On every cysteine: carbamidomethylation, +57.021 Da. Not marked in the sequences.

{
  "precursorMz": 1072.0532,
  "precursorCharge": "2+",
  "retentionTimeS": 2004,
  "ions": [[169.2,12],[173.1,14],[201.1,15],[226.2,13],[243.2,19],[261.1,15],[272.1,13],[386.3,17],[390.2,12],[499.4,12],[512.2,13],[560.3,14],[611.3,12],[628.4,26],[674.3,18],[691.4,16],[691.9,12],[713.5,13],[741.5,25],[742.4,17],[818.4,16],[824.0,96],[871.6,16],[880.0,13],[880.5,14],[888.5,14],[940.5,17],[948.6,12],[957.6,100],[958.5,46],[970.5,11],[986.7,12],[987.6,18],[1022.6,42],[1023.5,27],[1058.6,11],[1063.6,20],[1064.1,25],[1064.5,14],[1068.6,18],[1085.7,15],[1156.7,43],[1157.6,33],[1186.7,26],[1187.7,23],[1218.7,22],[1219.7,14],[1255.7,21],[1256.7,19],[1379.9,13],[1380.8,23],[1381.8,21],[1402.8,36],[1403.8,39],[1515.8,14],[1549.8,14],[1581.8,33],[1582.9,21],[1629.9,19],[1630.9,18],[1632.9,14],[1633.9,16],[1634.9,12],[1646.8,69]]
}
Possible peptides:
  GDVNKNIFVAQPWNGLENK [confident]
Modified residues: none
Formula: C96H147N27O29
Error: +2.8 ppm
Protein's organism: Nitrosopumilus maritimus
Order not fixed by the main ion series: G1-D2, P12-W13, G15-L16, N18-K19
Annotation: 173.1 = b2 | 243.2 = y2-H2O | 261.1 = y2 | 272.1 = b3 | 386.3 = b4 | 390.2 = y3 | 560.3 = y5 | 611.3 = b6-NH3 | 628.4 = b6 | 674.3 = y6 | 713.5 = a7 | 741.5 = b7 | 871.6 = b8-NH3 | 888.5 = b8 | 940.5 = y8-NH3 | 957.6 = y8 | 958.5 = y8 isotope | 970.5 = b9-NH3 | 987.6 = b9 | 1058.6 = b10 | 1068.6 = y9-NH3 | 1085.7 = y9 | 1156.7 = y10 | 1157.6 = y10 isotope | 1186.7 = b11 | 1187.7 = b11 isotope | 1255.7 = y11 | 1256.7 = y11 isotope | 1402.8 = y12 | 1403.8 = y12 isotope | 1515.8 = y13 | 1629.9 = y14 | 1630.9 = y14 isotope

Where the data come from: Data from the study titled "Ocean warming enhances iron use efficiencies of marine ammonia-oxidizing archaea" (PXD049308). The analysed material came from Nitrosopumilus maritimus SCM1. Sample conditions: strain: SCM1; material: whole cells; medium: trace metal clean medium with 1 mM ammonia. The sample was digested using trypsin. Analysis was carried out on Orbitrap Fusion. Fragment masses are of low resolution, good to about 0.5 m/z.